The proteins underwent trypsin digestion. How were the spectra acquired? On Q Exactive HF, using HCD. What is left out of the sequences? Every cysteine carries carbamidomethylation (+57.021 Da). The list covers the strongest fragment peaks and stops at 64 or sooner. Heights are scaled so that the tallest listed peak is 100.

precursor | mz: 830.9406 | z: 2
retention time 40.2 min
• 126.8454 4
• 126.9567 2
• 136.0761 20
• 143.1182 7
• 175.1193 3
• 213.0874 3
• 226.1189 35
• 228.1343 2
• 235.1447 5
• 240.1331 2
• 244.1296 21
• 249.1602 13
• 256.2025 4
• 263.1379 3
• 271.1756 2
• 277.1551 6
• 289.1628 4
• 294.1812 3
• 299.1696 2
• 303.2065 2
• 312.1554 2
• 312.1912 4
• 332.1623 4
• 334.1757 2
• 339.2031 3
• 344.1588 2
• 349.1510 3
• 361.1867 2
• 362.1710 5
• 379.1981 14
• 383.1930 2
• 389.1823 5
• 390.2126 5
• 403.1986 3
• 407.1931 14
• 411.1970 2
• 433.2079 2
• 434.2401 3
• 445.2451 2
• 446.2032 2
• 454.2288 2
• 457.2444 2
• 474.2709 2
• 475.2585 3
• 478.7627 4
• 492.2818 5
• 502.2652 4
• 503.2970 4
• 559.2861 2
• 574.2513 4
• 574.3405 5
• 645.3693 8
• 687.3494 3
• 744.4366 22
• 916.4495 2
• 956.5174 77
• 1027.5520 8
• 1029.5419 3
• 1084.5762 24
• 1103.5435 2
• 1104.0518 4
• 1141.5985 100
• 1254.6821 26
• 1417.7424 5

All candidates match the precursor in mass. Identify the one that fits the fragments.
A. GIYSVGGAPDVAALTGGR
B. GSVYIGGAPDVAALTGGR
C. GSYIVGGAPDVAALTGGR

B fits best. Number of matched b and y ions: 13 for A, 15 for B and 12 for C.

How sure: confident
Fragment assignments: y13 at 1141.5985 | y10 at 956.5174 | b3-H2O at 226.1189 | y14 at 1254.6821 | y12 at 1084.5762 | y8 at 744.4366 | b3 at 244.1296 | Y immonium at 136.0761 | b4 at 407.1931 | a4 at 379.1981 | int. YI-CO at 249.1602 | y7 at 645.3693 | y11 at 1027.5520 | int. YI at 277.1551 | y4 at 390.2126 | int. VY-CO at 235.1447 | y15 at 1417.7424 | b4-H2O at 389.1823 | y3 at 289.1628 | y5 at 503.2970 | b5-H2O at 502.2652 | y10²⁺ at 478.7627 | b8-H2O at 687.3494 | int. VY at 263.1379 | int. PD at 213.0874 | y1 at 175.1193 | int. IGG at 228.1343 | int. YIG at 334.1757 | int. PDV at 312.1554 | int. APDV at 383.1930 | int. IGGA at 299.1696 | int. PDVAA at 454.2288 | b6-H2O at 559.2861